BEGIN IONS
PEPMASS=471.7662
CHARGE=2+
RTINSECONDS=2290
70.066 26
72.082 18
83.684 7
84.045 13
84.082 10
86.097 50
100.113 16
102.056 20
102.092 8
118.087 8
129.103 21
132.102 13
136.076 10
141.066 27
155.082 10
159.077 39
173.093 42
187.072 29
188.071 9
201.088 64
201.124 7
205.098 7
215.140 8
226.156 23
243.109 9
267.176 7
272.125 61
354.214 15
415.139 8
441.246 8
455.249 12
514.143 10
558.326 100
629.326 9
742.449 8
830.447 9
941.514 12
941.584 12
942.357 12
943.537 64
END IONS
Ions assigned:
m/z 118.087: y1
m/z 558.326: y5
m/z 742.449: y7
m/z 201.088: b2
m/z 272.125: b3
m/z 173.093: a2
m/z 226.156: int. PK
m/z 354.214: int. PKQ
m/z 441.246: int. PKQS
m/z 70.066: imm. P
m/z 72.082: imm. V
m/z 84.045: imm. E-18
m/z 84.082: imm. K-17
m/z 86.097: imm. L/I
m/z 102.056: imm. E
Candidate sequences:
1. AEALPKQSV [99%]
Elemental formula: C41H71N11O14
Precursor error: -0.4 ppm
Explained intensity: 56%
Backbone bonds with an ion: 4 of 8
Observed mass: 941.518 Da
Stretches of unproven order: A1-E2, P5-S8

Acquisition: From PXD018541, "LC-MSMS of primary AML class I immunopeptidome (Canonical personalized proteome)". Organism: Homo sapiens. Recorded for this sample: material: xenograft tumor from NSG mouse; clinical group: acute myeloid leukemia; extract: MHC class I peptides. Was there a digestion step? No, the peptides were measured without protease treatment. Analysis was carried out on Q Exactive HF.